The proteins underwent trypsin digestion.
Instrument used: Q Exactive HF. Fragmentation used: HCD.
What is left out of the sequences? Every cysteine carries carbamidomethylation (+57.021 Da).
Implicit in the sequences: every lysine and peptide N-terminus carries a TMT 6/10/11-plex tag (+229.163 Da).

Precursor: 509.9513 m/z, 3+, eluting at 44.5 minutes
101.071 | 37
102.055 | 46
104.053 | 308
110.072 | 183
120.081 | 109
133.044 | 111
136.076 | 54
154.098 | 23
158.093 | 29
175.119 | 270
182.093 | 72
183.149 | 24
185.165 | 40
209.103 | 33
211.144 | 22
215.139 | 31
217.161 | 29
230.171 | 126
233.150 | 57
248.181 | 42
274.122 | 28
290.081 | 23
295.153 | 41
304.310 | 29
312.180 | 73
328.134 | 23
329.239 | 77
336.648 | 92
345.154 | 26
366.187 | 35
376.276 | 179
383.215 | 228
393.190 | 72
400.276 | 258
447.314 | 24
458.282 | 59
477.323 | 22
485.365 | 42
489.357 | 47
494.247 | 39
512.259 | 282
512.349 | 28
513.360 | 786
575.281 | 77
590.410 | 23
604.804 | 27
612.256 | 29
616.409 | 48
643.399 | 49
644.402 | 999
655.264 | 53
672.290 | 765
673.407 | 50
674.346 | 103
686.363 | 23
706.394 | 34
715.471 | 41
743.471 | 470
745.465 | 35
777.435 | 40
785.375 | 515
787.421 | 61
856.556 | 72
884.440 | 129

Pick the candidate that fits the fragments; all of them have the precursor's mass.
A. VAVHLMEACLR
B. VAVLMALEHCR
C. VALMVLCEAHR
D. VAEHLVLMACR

Pick C, VALMVLCEAHR. Count of matched b and y ions: 3 for A, 6 for B, 15 for C and 3 for D.

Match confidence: 99%
Peaks accounted for:
- y_1, 175.119
- y_2, 312.180
- y_3, 383.215
- y_4, 512.259
- y_5, 672.290
- y_5 2+, 336.648
- y_6, 785.375
- y_6 2+, 393.190
- y_7, 884.440
- b_1, 329.239
- b_2, 400.276
- b_3, 513.360
- b_4, 644.402
- b_5, 743.471
- b_6, 856.556
- y_1-NH3, 158.093
- y_2-NH3, 295.153
- y_3-NH3, 366.187
- y_4-H2O, 494.247
- y_5-NH3, 655.264
- y_5-NH3 2+, 328.134
- a_3, 485.365
- a_4, 616.409
- a_5, 715.471
- int. AH, 209.103
- int. LC, 274.122
- int. CE, 290.081
- imm. E, 102.055
- imm. M, 104.053
- imm. H, 110.072
- imm. C(cam), 133.044
- tag ion, 230.171